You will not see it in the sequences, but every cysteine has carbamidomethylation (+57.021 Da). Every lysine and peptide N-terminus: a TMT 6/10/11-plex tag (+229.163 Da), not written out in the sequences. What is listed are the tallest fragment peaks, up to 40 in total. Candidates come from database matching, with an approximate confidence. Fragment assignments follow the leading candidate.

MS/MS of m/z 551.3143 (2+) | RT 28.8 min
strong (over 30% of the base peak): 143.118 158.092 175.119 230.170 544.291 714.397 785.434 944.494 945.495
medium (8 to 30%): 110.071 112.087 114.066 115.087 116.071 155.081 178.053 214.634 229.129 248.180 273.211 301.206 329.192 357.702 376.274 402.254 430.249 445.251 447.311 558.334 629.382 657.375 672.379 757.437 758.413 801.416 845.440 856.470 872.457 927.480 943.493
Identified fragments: 112.087 (R-17 immonium) | 158.092 (y1-17) | 175.119 (y1) | 229.129 (y2-17) | 230.170 (cleaved tag) | 273.211 (a1) | 301.206 (b1) | 402.254 (a2) | 430.249 (b2) | 445.251 (y5) | 544.291 (b3) | 558.334 (y6) | 629.382 (a4) | 657.375 (b4) | 672.379 (y7) | 714.397 (b5) | 757.437 (a6) | 785.434 (b6) | 801.416 (y8) | 856.470 (b7)
Interpretation: AENIGAAAR (0.99)
Mods: only the fixed ones | Theoretical neutral mass: 1100.6141 Da | Intensity explained: 58% | Cleavages seen: 8 of 8 | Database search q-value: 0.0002 | Measured neutral mass: 1100.614 Da | Stretches of unproven order: none

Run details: Protein cleavage by trypsin.